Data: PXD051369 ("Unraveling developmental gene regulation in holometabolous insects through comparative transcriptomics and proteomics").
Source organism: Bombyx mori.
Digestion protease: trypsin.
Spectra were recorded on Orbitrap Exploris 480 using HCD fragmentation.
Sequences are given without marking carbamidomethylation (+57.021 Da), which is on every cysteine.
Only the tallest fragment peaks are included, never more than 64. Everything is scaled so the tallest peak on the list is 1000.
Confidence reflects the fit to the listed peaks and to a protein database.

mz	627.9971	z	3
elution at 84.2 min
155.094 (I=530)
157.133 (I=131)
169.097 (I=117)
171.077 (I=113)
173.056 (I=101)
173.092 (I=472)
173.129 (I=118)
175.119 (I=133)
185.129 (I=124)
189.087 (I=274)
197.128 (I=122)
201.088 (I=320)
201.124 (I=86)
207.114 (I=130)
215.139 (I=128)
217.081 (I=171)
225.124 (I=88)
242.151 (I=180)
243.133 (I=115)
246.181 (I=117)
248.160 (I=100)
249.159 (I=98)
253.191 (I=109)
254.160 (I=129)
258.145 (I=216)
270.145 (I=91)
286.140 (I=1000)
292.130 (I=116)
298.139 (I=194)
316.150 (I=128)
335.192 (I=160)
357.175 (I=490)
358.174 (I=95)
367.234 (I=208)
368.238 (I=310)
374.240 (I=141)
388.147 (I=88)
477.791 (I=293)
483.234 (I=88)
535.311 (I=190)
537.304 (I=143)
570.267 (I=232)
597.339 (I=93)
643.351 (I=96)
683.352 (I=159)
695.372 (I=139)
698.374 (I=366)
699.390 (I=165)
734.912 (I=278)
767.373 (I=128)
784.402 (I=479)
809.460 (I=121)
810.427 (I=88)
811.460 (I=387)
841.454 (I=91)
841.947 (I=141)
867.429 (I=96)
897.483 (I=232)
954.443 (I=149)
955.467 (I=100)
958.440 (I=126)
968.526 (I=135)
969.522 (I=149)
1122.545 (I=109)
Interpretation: AEAM[Oxidation]RPAQSILYSLSTK (probable, 90%)
PTMs: oxidation on M4
Elemental formula: C81H136N22O27S
Calculated monoisotopic mass: 1880.9666 Da
Mass error: +1.5 ppm
Cleavages seen: 7 of 16
Source protein: Vitellogenin (A0A8R2M827)
Organism: Bombyx mori
Observed mass: 1880.969 Da
Assigned peaks:
| m/z | ion |
|---|---|
| 248.160 | y(2) |
| 335.192 | y(3) |
| 535.311 | y(5) |
| 698.374 | y(6) |
| 811.460 | y(7) |
| 841.454 | y(15)^2+ |
| 201.088 | b(2) |
| 958.440 | b(9) |
| 809.460 | y(15)-64^2+ |
| 173.092 | a(2) |